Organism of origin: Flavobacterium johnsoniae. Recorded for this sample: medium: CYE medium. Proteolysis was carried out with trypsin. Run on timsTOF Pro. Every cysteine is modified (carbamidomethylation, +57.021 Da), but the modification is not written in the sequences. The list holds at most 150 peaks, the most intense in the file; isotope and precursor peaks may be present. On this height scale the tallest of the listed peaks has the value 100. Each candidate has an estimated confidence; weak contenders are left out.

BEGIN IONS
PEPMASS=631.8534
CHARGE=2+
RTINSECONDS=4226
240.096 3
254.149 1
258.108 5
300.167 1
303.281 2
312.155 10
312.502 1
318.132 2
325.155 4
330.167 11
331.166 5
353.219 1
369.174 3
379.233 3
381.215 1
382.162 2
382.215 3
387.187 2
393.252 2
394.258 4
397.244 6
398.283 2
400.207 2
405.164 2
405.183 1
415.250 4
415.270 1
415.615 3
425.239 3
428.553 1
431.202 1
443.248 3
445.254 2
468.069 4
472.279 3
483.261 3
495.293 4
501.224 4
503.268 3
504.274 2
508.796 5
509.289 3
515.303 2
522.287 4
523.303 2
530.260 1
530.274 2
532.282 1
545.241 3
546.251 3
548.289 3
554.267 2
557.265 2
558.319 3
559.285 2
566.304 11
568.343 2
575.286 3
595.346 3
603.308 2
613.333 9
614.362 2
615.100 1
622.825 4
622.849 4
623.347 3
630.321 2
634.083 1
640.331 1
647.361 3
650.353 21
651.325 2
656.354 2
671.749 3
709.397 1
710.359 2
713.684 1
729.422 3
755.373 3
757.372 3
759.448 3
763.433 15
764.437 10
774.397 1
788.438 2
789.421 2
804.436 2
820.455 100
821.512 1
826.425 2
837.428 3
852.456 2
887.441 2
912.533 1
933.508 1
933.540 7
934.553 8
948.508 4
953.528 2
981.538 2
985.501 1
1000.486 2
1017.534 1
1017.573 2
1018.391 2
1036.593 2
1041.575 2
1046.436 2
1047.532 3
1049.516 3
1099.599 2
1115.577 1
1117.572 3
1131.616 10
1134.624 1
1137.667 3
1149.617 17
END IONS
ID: IDTIGIQEFVK
Confidence: 0.99
Other possibilities: none close
Monoisotopic mass: 1261.6918 Da | Precursor error: +0.4 ppm | Share of listed intensity explained: 55% | Cleavages seen: 8 of 10 | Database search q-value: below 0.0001 | Source protein: RNA polymerase sigma factor (BKM63_18445, A0A1J7CMF9) | Residues: 115-125
Annotated peaks: 393.252 [y3], 522.287 [y4], 650.353 [y5], 763.433 [y6], 382.215 [y6++], 820.455 [y7], 933.540 [y8], 1149.617 [y10], 330.167 [b3], 443.248 [b4], 1017.534 [b9], 1017.573 [y9-NH3], 508.796 [y9-H2O++], 509.289 [y9-NH3++], 1131.616 [y10-H2O], 566.304 [y10-H2O++], 312.155 [b3-H2O], 425.239 [b4-H2O], 595.346 [b6-H2O], 852.456 [b8-H2O], 1000.486 [b9-NH3], 622.849 [parent-H2O++], 240.096 [int QE-H2O], 258.108 [int QE], 387.187 [int DTIG], 623.347 [parent-H2O++ M+1], 764.437 [y6 M+1]